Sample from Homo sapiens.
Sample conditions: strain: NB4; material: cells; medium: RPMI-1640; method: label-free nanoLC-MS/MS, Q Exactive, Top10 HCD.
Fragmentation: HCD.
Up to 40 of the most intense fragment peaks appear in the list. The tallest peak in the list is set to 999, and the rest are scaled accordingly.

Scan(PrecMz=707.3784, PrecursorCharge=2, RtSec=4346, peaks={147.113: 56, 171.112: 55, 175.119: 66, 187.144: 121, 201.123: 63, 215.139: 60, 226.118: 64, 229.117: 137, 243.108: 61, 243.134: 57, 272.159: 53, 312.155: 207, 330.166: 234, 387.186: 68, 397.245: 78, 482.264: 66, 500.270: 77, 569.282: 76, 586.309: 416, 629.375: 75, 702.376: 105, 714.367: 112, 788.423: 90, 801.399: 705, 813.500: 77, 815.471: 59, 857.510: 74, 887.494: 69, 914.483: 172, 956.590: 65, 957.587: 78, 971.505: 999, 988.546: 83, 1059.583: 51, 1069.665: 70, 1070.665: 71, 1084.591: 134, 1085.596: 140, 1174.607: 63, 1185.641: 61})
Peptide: LDTIGISQPQWR - confident, 99%
Mods: none
Theoretical neutral mass: 1412.7412 Da
Matched intensity: 76%
From protein: Multifunctional protein CAD (CAD, P27708)
Location: 1055-1066
Organism: Homo sapiens
Precursor neutral mass: 1412.742 Da
Interpreted peaks:
- 175.12: y1
- 586.31: y4
- 714.37: y5
- 801.40: y6
- 914.48: y7
- 971.51: y8
- 1084.59: y9
- 1185.64: y10
- 229.12: b2
- 330.17: b3
- 500.27: b5
- 569.28: y4-NH3
- 312.16: b3-H2O
- 482.26: b5-H2O
- 201.12: a2
- 171.11: internal IG
- 187.14: internal TI-CO
- 215.14: internal TI
- 226.12: internal QP
- 272.16: internal TIG
- 387.19: internal DTIG
- 1085.60: y9 iso1